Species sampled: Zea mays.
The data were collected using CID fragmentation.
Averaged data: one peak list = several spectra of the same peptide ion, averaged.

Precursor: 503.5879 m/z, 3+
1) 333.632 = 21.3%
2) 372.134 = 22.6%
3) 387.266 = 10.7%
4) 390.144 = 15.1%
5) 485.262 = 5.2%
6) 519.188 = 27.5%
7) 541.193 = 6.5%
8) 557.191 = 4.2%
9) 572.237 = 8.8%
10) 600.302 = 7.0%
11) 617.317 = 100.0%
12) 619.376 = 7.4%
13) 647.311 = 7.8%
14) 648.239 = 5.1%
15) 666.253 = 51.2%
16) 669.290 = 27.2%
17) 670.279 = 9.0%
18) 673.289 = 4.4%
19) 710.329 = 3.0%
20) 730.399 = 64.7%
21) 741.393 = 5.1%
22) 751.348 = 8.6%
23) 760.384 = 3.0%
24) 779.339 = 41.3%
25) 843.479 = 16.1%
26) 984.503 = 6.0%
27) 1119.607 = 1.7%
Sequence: HDHEFLIDDVLR [firm]
Chemical formula: C67H101N19O21
Calculated mass: 1507.7419 Da
Bond coverage: 6 of 11
Peak assignments: 333.632 b5++, 372.134 b3-H2O, 387.266 y3, 390.144 b3, 485.262 y4-NH3, 519.188 b4, 617.317 y5, 648.239 b5-H2O, 666.253 b5, 730.399 y6, 751.348 a6, 779.339 b6, 843.479 y7, 1119.607 y9